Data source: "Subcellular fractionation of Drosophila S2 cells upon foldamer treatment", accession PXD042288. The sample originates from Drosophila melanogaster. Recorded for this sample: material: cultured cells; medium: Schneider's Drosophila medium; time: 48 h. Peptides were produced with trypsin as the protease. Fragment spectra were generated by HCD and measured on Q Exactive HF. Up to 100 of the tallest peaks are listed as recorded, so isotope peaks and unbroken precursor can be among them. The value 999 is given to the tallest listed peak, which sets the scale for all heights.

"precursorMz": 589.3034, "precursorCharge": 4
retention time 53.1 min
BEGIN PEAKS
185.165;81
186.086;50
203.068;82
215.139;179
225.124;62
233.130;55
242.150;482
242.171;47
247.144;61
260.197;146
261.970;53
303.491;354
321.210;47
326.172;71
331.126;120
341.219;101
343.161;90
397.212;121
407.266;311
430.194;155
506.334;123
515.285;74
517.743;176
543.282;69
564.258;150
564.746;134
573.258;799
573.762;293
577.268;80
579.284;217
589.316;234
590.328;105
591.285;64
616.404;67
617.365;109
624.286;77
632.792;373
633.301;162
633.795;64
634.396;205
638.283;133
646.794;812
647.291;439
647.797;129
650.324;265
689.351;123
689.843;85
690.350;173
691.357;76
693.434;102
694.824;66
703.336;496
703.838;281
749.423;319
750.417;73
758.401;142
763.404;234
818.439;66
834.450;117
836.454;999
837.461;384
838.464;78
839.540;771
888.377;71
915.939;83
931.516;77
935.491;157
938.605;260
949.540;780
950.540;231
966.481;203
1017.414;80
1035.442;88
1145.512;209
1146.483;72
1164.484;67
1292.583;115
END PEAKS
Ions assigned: 203.068 internal-SD; 247.144 internal-VF; 260.197 y2; 331.126 internal-SDQ; 343.161 internal-DQV; 407.266 y3; 430.194 internal-SDQV; 506.334 y4; 564.258 b9-18^2; 564.746 b9-17^2; 573.258 b9^2; 573.762 b9^2+i; 617.365 y5-17; 634.396 y5; 638.283 b10-17^2; 646.794 b10^2; 647.291 b10^2+i; 647.797 b10^2+2i; 694.824 b11-17^2; 703.336 b11^2; 703.838 b11^2+i; 749.423 y6; 818.439 y7-18; 836.454 y7; 837.461 y7+i; 838.464 y7+2i; 915.939 b15-18^2; 949.540 y8; 950.540 y8+i; 1145.512 b9; 1292.583 b10
Peptide call: KEDEERETQFLLSDQVFIK, 99%
Mods: none
Elemental formula: C104H164N26O36
Theoretical neutral mass: 2353.1802 Da
Backbone bonds with an ion: 9 of 18
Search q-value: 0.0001
Species: Drosophila melanogaster
Precursor neutral mass: 2353.184 Da
Residues whose order the peaks leave open: K1-Q9, I18-K19